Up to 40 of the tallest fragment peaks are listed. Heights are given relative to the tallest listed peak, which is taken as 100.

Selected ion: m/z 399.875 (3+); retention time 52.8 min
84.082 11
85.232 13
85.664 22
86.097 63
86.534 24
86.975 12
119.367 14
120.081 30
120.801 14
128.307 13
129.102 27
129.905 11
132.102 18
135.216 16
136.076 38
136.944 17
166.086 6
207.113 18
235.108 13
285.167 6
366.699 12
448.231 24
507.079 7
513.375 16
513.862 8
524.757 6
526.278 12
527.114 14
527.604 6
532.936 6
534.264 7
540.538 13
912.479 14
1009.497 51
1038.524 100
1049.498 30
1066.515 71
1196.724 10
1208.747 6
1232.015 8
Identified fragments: 132.102 = y1; 366.699 = b6++; 448.231 = b7++; 1009.497 = b8; 1066.515 = b9; 1049.498 = b9-NH3; 524.757 = b9-H2O++; 1038.524 = a9; 207.113 = int(SF-CO); 235.108 = int(SF); 86.097 = L/I immonium; 120.081 = F immonium; 136.076 = Y immonium
Ranking:
1. ARNSFRYNGL, 90%
Chemical formula: C52H80N18O15
Theoretical neutral mass: 1196.6051 Da
Matched intensity: 59%
Backbone bonds with an ion: 4 of 9
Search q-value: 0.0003
Measured neutral mass: 1196.603 Da

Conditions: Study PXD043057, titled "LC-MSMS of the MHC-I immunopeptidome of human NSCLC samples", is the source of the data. The sample originates from Homo sapiens. Experimental condition: material: lung tumor tissue; clinical group: non-small cell lung carcinoma; extract: MHC class I immunoprecipitation (W6/32), eluted peptides. The samples were not digested with a protease. Instrument = orbitrap.